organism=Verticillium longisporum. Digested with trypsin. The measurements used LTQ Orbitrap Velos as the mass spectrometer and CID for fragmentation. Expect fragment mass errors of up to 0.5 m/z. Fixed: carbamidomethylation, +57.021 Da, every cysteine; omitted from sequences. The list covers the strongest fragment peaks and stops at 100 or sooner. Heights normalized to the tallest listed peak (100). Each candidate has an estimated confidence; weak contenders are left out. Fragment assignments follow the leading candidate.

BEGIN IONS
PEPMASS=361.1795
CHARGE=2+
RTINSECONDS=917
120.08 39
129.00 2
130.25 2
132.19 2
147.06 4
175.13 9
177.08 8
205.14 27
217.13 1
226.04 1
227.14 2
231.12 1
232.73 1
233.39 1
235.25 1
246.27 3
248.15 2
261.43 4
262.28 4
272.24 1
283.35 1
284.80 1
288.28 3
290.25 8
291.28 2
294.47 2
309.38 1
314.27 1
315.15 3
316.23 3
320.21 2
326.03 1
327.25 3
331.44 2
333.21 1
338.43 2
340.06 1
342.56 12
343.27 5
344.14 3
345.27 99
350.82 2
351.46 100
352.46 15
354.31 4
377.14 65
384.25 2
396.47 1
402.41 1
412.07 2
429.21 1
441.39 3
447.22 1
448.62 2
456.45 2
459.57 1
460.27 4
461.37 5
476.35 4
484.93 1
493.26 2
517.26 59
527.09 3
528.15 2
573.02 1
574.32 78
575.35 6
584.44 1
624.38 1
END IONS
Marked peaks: 345.27 is y3; 574.32 is y6; 377.14 is b4; 517.26 is y5; 205.14 is b2; 177.08 is a2; 460.27 is y4; 147.06 is y1; 327.25 is y3-H2O
Match: FGGDPTK
Match confidence: almost certain
Mods: none; Monoisotopic mass: 720.3443 Da; Share of listed intensity explained: 54%; Bond coverage: 5 of 6; Observed mass: 720.344 Da; Order not fixed by the main ion series: P5-T6